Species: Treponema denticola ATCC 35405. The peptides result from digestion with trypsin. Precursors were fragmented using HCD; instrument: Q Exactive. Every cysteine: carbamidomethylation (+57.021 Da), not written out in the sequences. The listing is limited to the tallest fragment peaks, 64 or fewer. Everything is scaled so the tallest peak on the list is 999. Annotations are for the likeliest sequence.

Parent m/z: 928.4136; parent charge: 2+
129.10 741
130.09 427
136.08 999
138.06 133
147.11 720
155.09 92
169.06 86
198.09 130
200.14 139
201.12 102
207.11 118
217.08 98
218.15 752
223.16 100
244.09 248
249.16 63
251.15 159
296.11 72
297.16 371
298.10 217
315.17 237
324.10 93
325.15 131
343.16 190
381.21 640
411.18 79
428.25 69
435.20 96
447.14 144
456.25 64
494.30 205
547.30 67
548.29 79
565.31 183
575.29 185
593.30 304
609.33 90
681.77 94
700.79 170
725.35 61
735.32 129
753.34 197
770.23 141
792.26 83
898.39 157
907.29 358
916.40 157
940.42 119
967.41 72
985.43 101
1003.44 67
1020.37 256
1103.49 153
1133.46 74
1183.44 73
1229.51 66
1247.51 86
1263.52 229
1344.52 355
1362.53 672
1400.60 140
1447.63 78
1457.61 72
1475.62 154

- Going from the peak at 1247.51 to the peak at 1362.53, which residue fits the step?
  The gap amounts to 115.02; the matching residue is aspartate (D) at residue mass 115.03.

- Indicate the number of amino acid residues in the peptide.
  Residue count: 16.

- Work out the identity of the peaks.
  129.10 y1-H2O
130.09 y1-NH3
136.08 Imm-Y
147.11 y1
169.06 b2-H2O
200.14 y2-H2O
201.12 y2-NH3
217.08 int(SE)
218.15 y2
223.16 int(LH-CO)
244.09 b3
251.15 int(LH)
296.11 int(CY-CO)
298.10 int(HC)
315.17 a4
324.10 int(CY)
325.15 b4-H2O
343.16 b4
381.21 y3
411.18 int(LHC)
447.14 int(SEDD)
494.30 y4
565.31 a6
575.29 b6-H2O
593.30 b6
609.33 y5
681.77 b12(2+)
700.79 y11(2+)
725.35 a7
735.32 b7-H2O
753.34 b7
898.39 b8-H2O
916.40 b8
940.42 y8
985.43 b9-H2O
1103.49 y9
1247.51 b11
1263.52 y10
1344.52 b12-H2O
1362.53 b12
1457.61 b13-H2O
1475.62 b13

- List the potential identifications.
  1. EGGVLHCYSEDDIYAK, probability 99%

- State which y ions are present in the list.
  y1, y2, y3, y4, y5, y8, y9, y10 and y11.